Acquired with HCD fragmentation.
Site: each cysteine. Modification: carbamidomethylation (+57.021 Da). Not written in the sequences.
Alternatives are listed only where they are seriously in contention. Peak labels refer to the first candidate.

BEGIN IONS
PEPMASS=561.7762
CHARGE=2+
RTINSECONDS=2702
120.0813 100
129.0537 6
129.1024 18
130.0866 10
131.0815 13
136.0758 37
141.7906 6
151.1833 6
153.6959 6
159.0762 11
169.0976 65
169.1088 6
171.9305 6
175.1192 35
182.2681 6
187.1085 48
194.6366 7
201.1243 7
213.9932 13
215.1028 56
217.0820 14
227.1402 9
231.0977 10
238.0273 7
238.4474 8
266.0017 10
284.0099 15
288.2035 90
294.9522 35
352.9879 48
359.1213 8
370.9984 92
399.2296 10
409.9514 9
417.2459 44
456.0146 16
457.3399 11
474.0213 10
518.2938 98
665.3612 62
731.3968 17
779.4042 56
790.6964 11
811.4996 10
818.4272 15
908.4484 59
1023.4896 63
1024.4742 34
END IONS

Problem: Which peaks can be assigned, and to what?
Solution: 175.12 -> y1+ +R, 288.20 -> y2+ +L, 417.25 -> y3+ +E, 518.29 -> y4+ +T, 665.36 -> y5+ +F, 779.40 -> y6+ +N, 908.45 -> y7+ +E, 215.10 -> b2+ +VD, 187.11 -> a2+, 231.10 -> TE internal, 359.12 -> DEN internal, 120.08 -> imm. F

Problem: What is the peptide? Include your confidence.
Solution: {"VDENFTELR": 0.99}